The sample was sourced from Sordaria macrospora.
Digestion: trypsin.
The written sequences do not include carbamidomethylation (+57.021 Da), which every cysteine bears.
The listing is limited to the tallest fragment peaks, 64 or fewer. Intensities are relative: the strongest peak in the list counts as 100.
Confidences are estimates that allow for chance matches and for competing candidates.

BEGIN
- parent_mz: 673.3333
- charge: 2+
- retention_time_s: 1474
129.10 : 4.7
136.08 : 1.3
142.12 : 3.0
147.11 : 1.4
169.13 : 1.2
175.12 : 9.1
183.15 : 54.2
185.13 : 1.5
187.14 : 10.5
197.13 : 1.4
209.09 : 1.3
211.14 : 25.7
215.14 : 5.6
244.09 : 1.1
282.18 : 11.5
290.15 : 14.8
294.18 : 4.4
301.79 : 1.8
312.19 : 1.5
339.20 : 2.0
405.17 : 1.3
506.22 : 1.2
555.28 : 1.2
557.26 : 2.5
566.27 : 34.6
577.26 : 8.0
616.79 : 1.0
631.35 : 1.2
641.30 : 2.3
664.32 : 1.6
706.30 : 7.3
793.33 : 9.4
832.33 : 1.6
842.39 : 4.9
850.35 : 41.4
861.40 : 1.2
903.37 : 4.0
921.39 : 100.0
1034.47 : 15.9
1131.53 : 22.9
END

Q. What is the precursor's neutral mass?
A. Result 1344.652 Da; calc: (m/z − 1.00728) × 2.

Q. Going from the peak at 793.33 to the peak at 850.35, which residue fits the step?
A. The step is 57.02; glycine (G) has residue mass 57.02 and matches it.

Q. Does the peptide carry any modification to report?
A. None.

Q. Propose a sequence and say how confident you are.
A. LTPIAGSEATDDR, 0.99

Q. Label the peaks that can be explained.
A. y9 921.39; int(PI-CO) 183.15; y8 850.35; y11²⁺ 566.27; int(PI) 211.14; y11 1131.53; y10 1034.47; y2 290.15; int(PIA) 282.18; a2 187.14; y7 793.33; y1 175.12; y5 577.26; y6 706.30; b2 215.14; b3-H2O 294.18; y11-H2O²⁺ 557.26; int(PIAG) 339.20; parent-H2O²⁺ 664.32; int(IA) 185.13; b3 312.19; b2-H2O 197.13; y3 405.17; y4 506.22; int(PIAGSE) 555.28; y12²⁺ 616.79

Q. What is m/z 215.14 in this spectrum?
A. Peak at m/z 215.14, assigned b2: the first 2 residues (LT), charge 1+.

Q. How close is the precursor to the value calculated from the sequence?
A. From the calculated m/z, 673.3333, an error of -0.1 ppm follows.

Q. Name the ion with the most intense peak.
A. The ion at m/z 921.39 is y9, corresponding to the last 9 residues (AGSEATDDR), charge 1+.

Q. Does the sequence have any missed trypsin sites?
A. No site was missed.